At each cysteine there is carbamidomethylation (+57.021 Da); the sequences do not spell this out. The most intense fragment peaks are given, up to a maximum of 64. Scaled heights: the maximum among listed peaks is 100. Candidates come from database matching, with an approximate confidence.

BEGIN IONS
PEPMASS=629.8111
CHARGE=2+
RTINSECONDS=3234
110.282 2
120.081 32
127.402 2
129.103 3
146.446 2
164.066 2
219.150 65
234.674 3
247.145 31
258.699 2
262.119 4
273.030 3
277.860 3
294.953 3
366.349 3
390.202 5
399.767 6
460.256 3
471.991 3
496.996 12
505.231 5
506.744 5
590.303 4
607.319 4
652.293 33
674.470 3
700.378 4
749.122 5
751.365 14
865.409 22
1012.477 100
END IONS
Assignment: FVFNVFDENK, 99%
Calculated monoisotopic mass: 1257.6030 Da | Mass error: +3.7 ppm | Cleavages seen: 6 of 9 | Source protein: Neuronal calcium sensor 1 (NCS1, P62166) | Observed mass: 1257.608 Da | Order not fixed by the main ion series: F1-V2, E8-K10
Peak identities:
imm(F): 120.081
y1-H2O: 129.103
a2: 219.150
b2: 247.145
FN internal: 262.119
y3: 390.202
VFNV internal: 460.256
y4: 505.231
y8²⁺: 506.744
b5-NH3: 590.303
b5: 607.319
y5: 652.293
y6: 751.365
y7: 865.409
y8: 1012.477

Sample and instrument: Species: Homo sapiens. The data were collected using HCD fragmentation.